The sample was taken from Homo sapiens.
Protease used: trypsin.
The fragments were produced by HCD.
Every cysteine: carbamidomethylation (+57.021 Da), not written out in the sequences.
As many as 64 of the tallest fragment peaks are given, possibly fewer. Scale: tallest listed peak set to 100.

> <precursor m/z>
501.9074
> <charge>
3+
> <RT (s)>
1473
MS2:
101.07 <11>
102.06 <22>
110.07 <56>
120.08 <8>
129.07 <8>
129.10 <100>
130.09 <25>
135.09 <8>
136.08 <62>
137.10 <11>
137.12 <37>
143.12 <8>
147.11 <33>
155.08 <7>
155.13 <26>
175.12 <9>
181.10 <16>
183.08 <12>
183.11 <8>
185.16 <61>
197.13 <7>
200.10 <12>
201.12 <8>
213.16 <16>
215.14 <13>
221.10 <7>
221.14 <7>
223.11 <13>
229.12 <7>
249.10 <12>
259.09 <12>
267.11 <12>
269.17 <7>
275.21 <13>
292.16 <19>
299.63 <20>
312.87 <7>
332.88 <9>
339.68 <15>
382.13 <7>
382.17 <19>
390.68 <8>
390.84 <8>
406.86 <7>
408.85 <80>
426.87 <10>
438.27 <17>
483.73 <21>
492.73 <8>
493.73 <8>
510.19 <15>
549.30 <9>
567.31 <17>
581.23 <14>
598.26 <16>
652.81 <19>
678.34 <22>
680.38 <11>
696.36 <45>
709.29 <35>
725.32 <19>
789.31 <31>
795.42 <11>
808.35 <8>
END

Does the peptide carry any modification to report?
Yes: deamidation on Q9.

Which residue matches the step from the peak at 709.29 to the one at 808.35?
The match is valine (V): gap 99.06, residue mass 99.07.

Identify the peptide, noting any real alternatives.
AQHEDQVEQ(deam)YKK
Reliability: 0.99

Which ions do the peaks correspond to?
{"imm(Q)": 101.07, "imm(E)": 102.06, "imm(H)": 110.07, "y1-H2O": 129.10, "y1-NH3": 130.09, "imm(Y)": 136.08, "y1": 147.11, "b2-NH3": 183.08, "b2": 200.10, "y2": 275.21, "y5-H2O++": 339.68, "int. HED": 382.13, "y3": 438.27, "int. QHED": 510.19, "y4-H2O": 549.30, "y4": 567.31, "b5": 581.23, "y10++": 652.81, "y5-H2O": 678.34, "y5": 696.36, "b6": 709.29, "y6": 795.42, "b7": 808.35}

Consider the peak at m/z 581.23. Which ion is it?
The signal at m/z 581.23 corresponds to b5, namely the first 5 residues (AQHED), charge 1+.

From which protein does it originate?
Prelamin-A/C (LMNA, P02545), residues 250 to 261.

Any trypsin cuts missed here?
Cleavage was missed after K11, for a total of 1.